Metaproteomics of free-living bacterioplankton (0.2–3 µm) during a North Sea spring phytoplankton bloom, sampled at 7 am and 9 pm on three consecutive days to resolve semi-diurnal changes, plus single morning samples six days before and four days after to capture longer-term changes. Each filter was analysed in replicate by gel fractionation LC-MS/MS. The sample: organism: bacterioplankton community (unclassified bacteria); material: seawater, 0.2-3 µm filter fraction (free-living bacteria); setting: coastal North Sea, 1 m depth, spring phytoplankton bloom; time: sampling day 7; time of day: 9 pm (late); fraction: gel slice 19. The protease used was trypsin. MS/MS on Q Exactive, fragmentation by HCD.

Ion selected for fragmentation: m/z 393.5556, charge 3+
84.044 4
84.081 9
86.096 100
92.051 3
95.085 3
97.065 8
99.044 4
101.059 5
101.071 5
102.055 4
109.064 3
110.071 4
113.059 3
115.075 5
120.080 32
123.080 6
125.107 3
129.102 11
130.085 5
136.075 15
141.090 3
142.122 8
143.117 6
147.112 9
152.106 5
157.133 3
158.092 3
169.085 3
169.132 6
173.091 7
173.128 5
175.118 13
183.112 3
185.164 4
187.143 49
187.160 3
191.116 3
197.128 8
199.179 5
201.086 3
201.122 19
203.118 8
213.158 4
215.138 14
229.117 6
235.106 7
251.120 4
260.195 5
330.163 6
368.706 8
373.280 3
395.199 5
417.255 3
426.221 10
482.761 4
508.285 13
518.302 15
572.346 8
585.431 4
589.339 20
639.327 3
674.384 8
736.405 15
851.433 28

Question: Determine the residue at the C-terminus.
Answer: Arginine [R].

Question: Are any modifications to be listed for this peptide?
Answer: The answer is no.

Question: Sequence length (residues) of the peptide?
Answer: The peptide is 10 residues long.

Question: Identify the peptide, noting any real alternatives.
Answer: {"LTLDFATNKR": "firm, 99%"}

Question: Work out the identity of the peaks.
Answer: 175.118: y1, 417.255: y3, 518.302: y4, 589.339: y5, 736.405: y6, 368.706: y6++, 851.433: y7, 426.221: y7++, 482.761: y8++, 215.138: b2, 158.092: y1-NH3, 197.128: b2-H2O, 187.143: a2, 173.091: internal AT, 201.122: internal LD-CO, 229.117: internal LD, 330.163: internal TLD, 84.081: immonium K-NH3, 86.096: immonium L/I, 120.080: immonium F

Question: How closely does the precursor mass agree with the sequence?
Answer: Using the theoretical m/z of 393.5558, one obtains an error of -0.5 ppm.